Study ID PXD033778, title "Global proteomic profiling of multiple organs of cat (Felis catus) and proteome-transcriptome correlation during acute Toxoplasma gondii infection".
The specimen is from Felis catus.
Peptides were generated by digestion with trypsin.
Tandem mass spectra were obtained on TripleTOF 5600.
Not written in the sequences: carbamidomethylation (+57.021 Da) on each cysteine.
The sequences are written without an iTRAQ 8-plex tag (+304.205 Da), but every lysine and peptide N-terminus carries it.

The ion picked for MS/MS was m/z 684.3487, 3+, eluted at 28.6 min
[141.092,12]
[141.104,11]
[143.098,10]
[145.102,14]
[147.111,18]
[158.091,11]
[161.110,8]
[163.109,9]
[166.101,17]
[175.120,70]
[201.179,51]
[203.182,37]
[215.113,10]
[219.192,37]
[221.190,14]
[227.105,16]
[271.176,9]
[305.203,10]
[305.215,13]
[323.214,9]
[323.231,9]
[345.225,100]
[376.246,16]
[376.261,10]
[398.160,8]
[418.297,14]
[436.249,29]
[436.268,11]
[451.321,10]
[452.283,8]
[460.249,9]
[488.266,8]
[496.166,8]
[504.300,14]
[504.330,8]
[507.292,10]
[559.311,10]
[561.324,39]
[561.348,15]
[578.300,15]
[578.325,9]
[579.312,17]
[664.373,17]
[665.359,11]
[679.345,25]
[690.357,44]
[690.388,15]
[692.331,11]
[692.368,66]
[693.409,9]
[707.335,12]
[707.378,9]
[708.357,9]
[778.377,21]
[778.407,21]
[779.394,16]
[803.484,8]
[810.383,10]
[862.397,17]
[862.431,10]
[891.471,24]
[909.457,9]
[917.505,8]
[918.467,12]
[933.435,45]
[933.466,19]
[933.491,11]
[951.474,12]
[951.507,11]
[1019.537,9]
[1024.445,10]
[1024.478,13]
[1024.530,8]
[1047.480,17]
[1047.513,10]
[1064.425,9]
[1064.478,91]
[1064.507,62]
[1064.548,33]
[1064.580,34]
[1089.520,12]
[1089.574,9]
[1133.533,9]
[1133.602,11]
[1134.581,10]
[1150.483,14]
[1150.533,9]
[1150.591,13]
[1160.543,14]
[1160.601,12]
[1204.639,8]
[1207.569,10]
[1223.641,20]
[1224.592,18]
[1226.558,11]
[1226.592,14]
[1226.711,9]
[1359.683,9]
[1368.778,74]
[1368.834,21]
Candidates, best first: {"AQGMPEGGGALAEGFQAR": "very high, 99%"}
Calculated mass: 2050.0209 Da | Precursor mass error: +1.7 ppm | Source protein: Dynamin-type G domain-containing protein (MFN1, A0ABI7Z6Y0) | Protein positions: 296-313 | Measured neutral mass: 2050.024 Da
Matched peaks: 158.091 y1-NH3, 175.120 y1, 376.246 b1, 504.300 b2, 561.324 b3, 578.300 y5, 664.373 a4, 692.368 b4, 707.335 y6, 778.377 y7, 891.471 y8, 918.467 b6, 1019.537 y10, 1089.520 b9, 1160.543 b10, 1359.683 y14
Apparently also in the isolation window: MAGDMVDGLR/2 at m/z 684.85, with 460.249 y4, 559.311 y5, 690.357 y6, 862.397 y8, 933.435 y9